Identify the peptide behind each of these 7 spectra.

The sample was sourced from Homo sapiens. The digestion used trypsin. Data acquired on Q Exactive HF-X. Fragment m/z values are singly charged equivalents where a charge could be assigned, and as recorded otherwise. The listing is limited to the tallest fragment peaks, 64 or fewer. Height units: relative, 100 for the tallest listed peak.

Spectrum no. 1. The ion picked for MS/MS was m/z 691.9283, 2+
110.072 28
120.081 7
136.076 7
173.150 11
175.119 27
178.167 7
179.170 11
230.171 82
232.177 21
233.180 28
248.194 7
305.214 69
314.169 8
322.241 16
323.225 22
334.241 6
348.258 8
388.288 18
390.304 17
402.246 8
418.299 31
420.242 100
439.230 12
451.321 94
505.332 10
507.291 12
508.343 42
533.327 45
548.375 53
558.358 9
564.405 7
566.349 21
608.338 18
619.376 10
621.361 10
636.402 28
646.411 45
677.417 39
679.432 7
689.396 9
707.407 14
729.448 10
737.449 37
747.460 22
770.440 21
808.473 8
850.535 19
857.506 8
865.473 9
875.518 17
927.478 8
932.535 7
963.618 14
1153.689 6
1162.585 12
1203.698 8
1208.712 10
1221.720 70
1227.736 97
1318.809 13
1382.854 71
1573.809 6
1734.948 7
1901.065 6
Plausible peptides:
1. [+304.2071]-DILTQGK[+304.2071]: confident, 99%
Explained intensity: 43%
Source protein: Probable gluconokinase (IDNK, Q5T6J7)
Protein positions: 92-98
Stretches of unproven order: none
Annotated peaks:
110.072 28 ?
120.081 7 ?
136.076 7 ?
173.150 11 ?
175.119 27 ?
178.167 7 ?
179.170 11 ?
230.171 82 ?
232.177 21 ?
233.180 28 ?
248.194 7 ?
305.214 69 whole tag
314.169 8 ?
322.241 16 ?
323.225 22 ?
334.241 6 ?
348.258 8 ?
388.288 18 ?
390.304 17 ?
402.246 8 ?
418.299 31 ?
420.242 100 b1
439.230 12 ?
451.321 94 y1
505.332 10 a2
507.291 12 ?
508.343 42 y2
533.327 45 b2
548.375 53 ?
558.358 9 ?
564.405 7 ?
566.349 21 ?
608.338 18 ?
619.376 10 y3-NH3
621.361 10 ?
636.402 28 y3
646.411 45 b3
677.417 39 ?
679.432 7 ?
689.396 9 ?
707.407 14 ?
729.448 10 b4-H2O
737.449 37 y4
747.460 22 b4
770.440 21 ?
808.473 8 ?
850.535 19 y5
857.506 8 b5-H2O
865.473 9 ?
875.518 17 b5
927.478 8 ?
932.535 7 b6
963.618 14 y6
1153.689 6 ?
1162.585 12 ?
1203.698 8 ?
1208.712 10 ?
1221.720 70 ?
1227.736 97 ?
1318.809 13 ?
1382.854 71 p
1573.809 6 ?
1734.948 7 ?
1901.065 6 ?

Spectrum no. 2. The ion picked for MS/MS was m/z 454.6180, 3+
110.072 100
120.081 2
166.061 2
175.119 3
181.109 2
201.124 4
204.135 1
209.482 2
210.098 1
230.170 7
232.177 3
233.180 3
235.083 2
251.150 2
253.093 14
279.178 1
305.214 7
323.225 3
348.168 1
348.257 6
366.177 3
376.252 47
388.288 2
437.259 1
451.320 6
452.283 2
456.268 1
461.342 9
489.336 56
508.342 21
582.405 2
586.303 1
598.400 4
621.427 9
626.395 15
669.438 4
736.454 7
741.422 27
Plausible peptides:
1. [+304.2071]-AIHDLGK[+304.2071]: confident, 99%
Explained intensity: 88%
Source protein: Protein HTATIP2 (HTATIP2, Q9BUP3)
Protein positions: 229-235
Stretches of unproven order: none
Annotated peaks:
110.072 100 imm(H)
120.081 2 ?
166.061 2 ?
175.119 3 ?
181.109 2 ?
201.124 4 ?
204.135 1 ?
209.482 2 ?
210.098 1 ?
230.170 7 ?
232.177 3 ?
233.180 3 ?
235.083 2 ?
251.150 2 IH internal
253.093 14 HD internal
279.178 1 ?
305.214 7 whole tag
323.225 3 ?
348.168 1 ?
348.257 6 a1
366.177 3 IHD internal
376.252 47 b1
388.288 2 ?
437.259 1 y5(2+)
451.320 6 y1
452.283 2 ?
456.268 1 b6(2+)
461.342 9 a2
489.336 56 b2
508.342 21 y2
582.405 2 ?
586.303 1 ?
598.400 4 a3
621.427 9 y3
626.395 15 b3
669.438 4 ?
736.454 7 y4
741.422 27 b4

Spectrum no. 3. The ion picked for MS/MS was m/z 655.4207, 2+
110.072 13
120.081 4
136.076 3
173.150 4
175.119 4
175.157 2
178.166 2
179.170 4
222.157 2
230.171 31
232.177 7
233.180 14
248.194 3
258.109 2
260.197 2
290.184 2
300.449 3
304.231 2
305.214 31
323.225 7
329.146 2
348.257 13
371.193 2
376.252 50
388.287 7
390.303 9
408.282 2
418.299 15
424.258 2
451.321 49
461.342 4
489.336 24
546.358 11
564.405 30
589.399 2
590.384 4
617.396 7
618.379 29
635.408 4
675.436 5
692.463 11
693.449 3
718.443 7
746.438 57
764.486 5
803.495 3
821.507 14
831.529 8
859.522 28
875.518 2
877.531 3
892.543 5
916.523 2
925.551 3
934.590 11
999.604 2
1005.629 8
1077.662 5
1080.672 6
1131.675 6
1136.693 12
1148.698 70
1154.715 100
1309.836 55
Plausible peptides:
1. [+304.2071]-ALEGALK[+304.2071]: probable, 90%
Explained intensity: 52%
Source protein: Kinesin heavy chain isoform 5A (KIF5A, Q12840)
Protein positions: 874-880
Stretches of unproven order: G4-A5
Annotated peaks:
110.072 13 ?
120.081 4 ?
136.076 3 ?
173.150 4 ?
175.119 4 ?
175.157 2 ?
178.166 2 ?
179.170 4 ?
222.157 2 ?
230.171 31 ?
232.177 7 ?
233.180 14 ?
248.194 3 ?
258.109 2 EGA internal
260.197 2 ?
290.184 2 ?
300.449 3 ?
304.231 2 ?
305.214 31 whole tag
323.225 7 ?
329.146 2 ?
348.257 13 a1
371.193 2 LEGA internal
376.252 50 b1
388.287 7 ?
390.303 9 ?
408.282 2 ?
418.299 15 ?
424.258 2 ?
451.321 49 y1
461.342 4 a2
489.336 24 b2
546.358 11 ?
564.405 30 y2
589.399 2 ?
590.384 4 a3
617.396 7 ?
618.379 29 b3
635.408 4 ?
675.436 5 y4-NH3
692.463 11 y4
693.449 3 ?
718.443 7 a5
746.438 57 b5
764.486 5 ?
803.495 3 y5-H2O
821.507 14 y5
831.529 8 a6
859.522 28 b6
875.518 2 ?
877.531 3 ?
892.543 5 ?
916.523 2 ?
925.551 3 ?
934.590 11 y6
999.604 2 ?
1005.629 8 ?
1077.662 5 ?
1080.672 6 ?
1131.675 6 ?
1136.693 12 ?
1148.698 70 ?
1154.715 100 ?
1309.836 55 p

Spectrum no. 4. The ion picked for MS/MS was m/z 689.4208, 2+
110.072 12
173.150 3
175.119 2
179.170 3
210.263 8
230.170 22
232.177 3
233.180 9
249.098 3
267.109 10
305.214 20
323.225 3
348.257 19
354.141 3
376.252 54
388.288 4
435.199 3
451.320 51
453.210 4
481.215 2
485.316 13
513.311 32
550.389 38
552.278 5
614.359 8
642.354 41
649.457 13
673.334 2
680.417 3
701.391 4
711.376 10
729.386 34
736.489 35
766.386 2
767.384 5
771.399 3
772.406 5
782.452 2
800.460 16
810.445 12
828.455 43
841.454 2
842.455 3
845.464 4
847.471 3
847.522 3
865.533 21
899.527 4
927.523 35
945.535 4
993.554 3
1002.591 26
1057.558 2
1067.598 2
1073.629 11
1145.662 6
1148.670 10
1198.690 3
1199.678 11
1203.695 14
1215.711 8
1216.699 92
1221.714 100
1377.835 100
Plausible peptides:
1. [+304.2071]-AHESVVK[+304.2071]: confident, 99%
Explained intensity: 65%
Source protein: Cytochrome c oxidase subunit 4 isoform 1, mitochondrial (COX4I1, P13073)
Protein positions: 23-29
Stretches of unproven order: none
Annotated peaks:
110.072 12 imm(H)
173.150 3 ?
175.119 2 ?
179.170 3 ?
210.263 8 ?
230.170 22 ?
232.177 3 ?
233.180 9 ?
249.098 3 HE-H2O internal
267.109 10 HE internal
305.214 20 whole tag
323.225 3 ?
348.257 19 a1
354.141 3 HES internal
376.252 54 b1
388.288 4 ?
435.199 3 ?
451.320 51 y1
453.210 4 HESV internal
481.215 2 ?
485.316 13 a2
513.311 32 b2
550.389 38 y2
552.278 5 ?
614.359 8 a3
642.354 41 b3
649.457 13 y3
673.334 2 ?
680.417 3 p-H2O(2+)
701.391 4 a4
711.376 10 b4-H2O
729.386 34 b4
736.489 35 y4
766.386 2 ?
767.384 5 ?
771.399 3 ?
772.406 5 ?
782.452 2 ?
800.460 16 a5
810.445 12 b5-H2O
828.455 43 b5
841.454 2 ?
842.455 3 ?
845.464 4 ?
847.471 3 ?
847.522 3 y5-H2O
865.533 21 y5
899.527 4 a6
927.523 35 b6
945.535 4 ?
993.554 3 ?
1002.591 26 y6
1057.558 2 ?
1067.598 2 ?
1073.629 11 ?
1145.662 6 ?
1148.670 10 ?
1198.690 3 ?
1199.678 11 ?
1203.695 14 ?
1215.711 8 ?
1216.699 92 ?
1221.714 100 ?
1377.835 100 p

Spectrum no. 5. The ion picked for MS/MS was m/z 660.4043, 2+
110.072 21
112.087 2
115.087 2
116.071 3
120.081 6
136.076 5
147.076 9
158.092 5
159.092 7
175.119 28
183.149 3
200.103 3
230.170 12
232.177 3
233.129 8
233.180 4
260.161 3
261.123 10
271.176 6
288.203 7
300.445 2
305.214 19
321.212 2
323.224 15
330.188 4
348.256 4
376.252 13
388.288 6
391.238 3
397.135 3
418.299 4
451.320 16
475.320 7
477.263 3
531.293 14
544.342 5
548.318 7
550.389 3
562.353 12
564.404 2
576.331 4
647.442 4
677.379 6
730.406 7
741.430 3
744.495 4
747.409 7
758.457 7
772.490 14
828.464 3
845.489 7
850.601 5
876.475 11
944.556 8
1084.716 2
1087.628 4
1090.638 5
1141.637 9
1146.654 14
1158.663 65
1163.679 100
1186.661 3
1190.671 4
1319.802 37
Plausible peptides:
1. [+304.2071]-AVSPLPYLR: confident, 99%
Explained intensity: 35%
Source protein: von Willebrand factor (VWF, P04275)
Protein positions: 598-606
Stretches of unproven order: P4-L5, P6-Y7
Annotated peaks:
110.072 21 ?
112.087 2 imm(R-NH3)
115.087 2 ?
116.071 3 ?
120.081 6 ?
136.076 5 imm(Y)
147.076 9 ?
158.092 5 y1-NH3
159.092 7 ?
175.119 28 y1
183.149 3 ?
200.103 3 ?
230.170 12 ?
232.177 3 ?
233.129 8 ?
233.180 4 ?
260.161 3 ?
261.123 10 ?
271.176 6 y2-NH3
288.203 7 y2
300.445 2 ?
305.214 19 whole tag
321.212 2 ?
323.224 15 ?
330.188 4 ?
348.256 4 a1
376.252 13 b1
388.288 6 ?
391.238 3 ?
397.135 3 ?
418.299 4 ?
451.320 16 ?
475.320 7 b2
477.263 3 ?
531.293 14 y4-NH3
544.342 5 b3-H2O
548.318 7 y4
550.389 3 ?
562.353 12 b3
564.404 2 ?
576.331 4 ?
647.442 4 ?
677.379 6 ?
730.406 7 ?
741.430 3 y6-NH3
744.495 4 a5
747.409 7 ?
758.457 7 y6
772.490 14 b5
828.464 3 y7-NH3
845.489 7 y7
850.601 5 ?
876.475 11 ?
944.556 8 y8
1084.716 2 ?
1087.628 4 ?
1090.638 5 ?
1141.637 9 ?
1146.654 14 ?
1158.663 65 ?
1163.679 100 ?
1186.661 3 ?
1190.671 4 ?
1319.802 37 p

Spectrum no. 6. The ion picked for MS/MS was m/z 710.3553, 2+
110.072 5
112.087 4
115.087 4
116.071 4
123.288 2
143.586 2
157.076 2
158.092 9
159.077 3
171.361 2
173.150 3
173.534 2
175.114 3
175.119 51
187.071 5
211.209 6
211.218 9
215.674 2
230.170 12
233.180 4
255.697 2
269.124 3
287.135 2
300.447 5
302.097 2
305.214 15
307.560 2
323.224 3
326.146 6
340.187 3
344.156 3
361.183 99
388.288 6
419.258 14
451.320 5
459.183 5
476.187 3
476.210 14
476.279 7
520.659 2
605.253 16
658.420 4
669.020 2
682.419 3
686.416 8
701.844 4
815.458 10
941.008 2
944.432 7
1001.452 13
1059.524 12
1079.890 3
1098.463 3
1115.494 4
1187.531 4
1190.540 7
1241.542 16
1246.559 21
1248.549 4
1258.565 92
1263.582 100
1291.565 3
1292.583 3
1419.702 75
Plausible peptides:
1. [+304.2071]-NGPLEEDGER: confident, 99%
Explained intensity: 50%
Source protein: Glycogen [starch] synthase, muscle (GYS1, P13807)
Protein positions: 665-674
Stretches of unproven order: P3-L4, G8-E9
Annotated peaks:
110.072 5 ?
112.087 4 imm(R-NH3)
115.087 4 ?
116.071 4 ?
123.288 2 ?
143.586 2 ?
157.076 2 ?
158.092 9 y1-NH3
159.077 3 ?
171.361 2 ?
173.150 3 ?
173.534 2 ?
175.114 3 ?
175.119 51 y1
187.071 5 ?
211.209 6 ?
211.218 9 ?
215.674 2 ?
230.170 12 ?
233.180 4 ?
255.697 2 ?
269.124 3 ?
287.135 2 y2-NH3
300.447 5 ?
302.097 2 EDG internal
305.214 15 whole tag
307.560 2 ?
323.224 3 ?
326.146 6 ?
340.187 3 PLE internal
344.156 3 y3-NH3
361.183 99 y3
388.288 6 ?
419.258 14 b1
451.320 5 ?
459.183 5 y4-NH3
476.187 3 ?
476.210 14 y4
476.279 7 b2
520.659 2 ?
605.253 16 y5
658.420 4 a4
669.020 2 ?
682.419 3 ?
686.416 8 b4
701.844 4 p-NH3(2+)
815.458 10 b5
941.008 2 ?
944.432 7 y8
1001.452 13 y9
1059.524 12 b7
1079.890 3 ?
1098.463 3 ?
1115.494 4 ?
1187.531 4 ?
1190.540 7 ?
1241.542 16 ?
1246.559 21 ?
1248.549 4 ?
1258.565 92 ?
1263.582 100 ?
1291.565 3 ?
1292.583 3 ?
1419.702 75 p

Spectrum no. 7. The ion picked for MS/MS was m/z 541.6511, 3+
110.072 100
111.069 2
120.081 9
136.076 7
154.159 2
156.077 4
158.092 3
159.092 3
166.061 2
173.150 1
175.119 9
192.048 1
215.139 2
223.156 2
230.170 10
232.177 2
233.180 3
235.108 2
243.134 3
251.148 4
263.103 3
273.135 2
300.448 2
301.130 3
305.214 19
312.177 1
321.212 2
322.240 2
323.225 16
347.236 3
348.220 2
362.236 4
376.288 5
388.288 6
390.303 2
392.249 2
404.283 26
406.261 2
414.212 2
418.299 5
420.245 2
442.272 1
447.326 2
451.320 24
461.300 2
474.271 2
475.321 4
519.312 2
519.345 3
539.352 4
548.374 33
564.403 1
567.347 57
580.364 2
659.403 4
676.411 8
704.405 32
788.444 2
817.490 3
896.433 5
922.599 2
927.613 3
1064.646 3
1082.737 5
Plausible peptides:
1. [+304.2071]-VYHLEEPK[+304.2071]: confident, 98%
Explained intensity: 69%
Source protein: Ribosomal oxygenase 1 (RIOX1, Q9H6W3)
Protein positions: 576-583
Stretches of unproven order: none
Annotated peaks:
110.072 100 imm(H)
111.069 2 ?
120.081 9 ?
136.076 7 imm(Y)
154.159 2 ?
156.077 4 ?
158.092 3 ?
159.092 3 ?
166.061 2 ?
173.150 1 ?
175.119 9 ?
192.048 1 ?
215.139 2 LE-CO internal
223.156 2 ?
230.170 10 ?
232.177 2 ?
233.180 3 ?
235.108 2 ?
243.134 3 LE internal
251.148 4 ?
263.103 3 ?
273.135 2 YH-CO internal
300.448 2 ?
301.130 3 YH internal
305.214 19 whole tag
312.177 1 ?
321.212 2 ?
322.240 2 ?
323.225 16 ?
347.236 3 ?
348.220 2 ?
362.236 4 ?
376.288 5 a1
388.288 6 ?
390.303 2 ?
392.249 2 ?
404.283 26 b1
406.261 2 ?
414.212 2 YHL internal
418.299 5 ?
420.245 2 ?
442.272 1 ?
447.326 2 ?
451.320 24 y1
461.300 2 ?
474.271 2 ?
475.321 4 ?
519.312 2 ?
519.345 3 ?
539.352 4 a2
548.374 33 y2
564.403 1 ?
567.347 57 b2
580.364 2 ?
659.403 4 y3-H2O
676.411 8 a3
704.405 32 b3
788.444 2 y4-H2O
817.490 3 b4
896.433 5 ?
922.599 2 ?
927.613 3 ?
1064.646 3 ?
1082.737 5 ?